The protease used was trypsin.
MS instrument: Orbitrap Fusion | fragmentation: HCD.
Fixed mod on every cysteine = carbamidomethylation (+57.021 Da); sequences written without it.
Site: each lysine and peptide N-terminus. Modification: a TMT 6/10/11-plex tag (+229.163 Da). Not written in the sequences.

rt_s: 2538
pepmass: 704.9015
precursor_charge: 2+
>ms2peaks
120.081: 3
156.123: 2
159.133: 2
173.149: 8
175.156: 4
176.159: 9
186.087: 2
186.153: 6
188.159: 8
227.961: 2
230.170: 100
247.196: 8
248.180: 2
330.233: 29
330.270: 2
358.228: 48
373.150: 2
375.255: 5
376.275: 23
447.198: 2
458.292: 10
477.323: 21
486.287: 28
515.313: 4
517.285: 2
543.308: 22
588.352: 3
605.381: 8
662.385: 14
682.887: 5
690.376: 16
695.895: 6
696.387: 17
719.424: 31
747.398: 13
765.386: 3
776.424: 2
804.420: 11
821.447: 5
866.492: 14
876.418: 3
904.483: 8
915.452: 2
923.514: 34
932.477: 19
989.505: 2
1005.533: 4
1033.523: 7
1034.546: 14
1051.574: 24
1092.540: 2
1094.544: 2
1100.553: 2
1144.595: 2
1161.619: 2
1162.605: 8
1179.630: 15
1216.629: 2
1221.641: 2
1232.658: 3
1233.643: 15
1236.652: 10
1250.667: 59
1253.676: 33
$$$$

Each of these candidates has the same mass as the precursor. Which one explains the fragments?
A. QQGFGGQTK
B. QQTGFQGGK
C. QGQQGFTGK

Candidate A. Matched b and y fragment ions: 15 for A, 6 for B and 6 for C.

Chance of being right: 0.99
Assigned peaks: 376.275: y1, 477.323: y2, 605.381: y3, 719.424: y5, 866.492: y6, 923.514: y7, 1051.574: y8, 358.228: b1, 486.287: b2, 543.308: b3, 690.376: b4, 747.398: b5, 804.420: b6, 932.477: b7, 1033.523: b8, 588.352: y3-17, 1034.546: y8-17, 517.285: y8-18(2+), 915.452: b7-17, 330.233: a1, 458.292: a2, 515.313: a3, 662.385: a4, 776.424: a6, 904.483: a7, 1005.533: a8, 695.895: precursor-18(2+), 696.387: precursor-17(2+), 186.087: internal-QG, 120.081: F immonium, 230.170: tag ion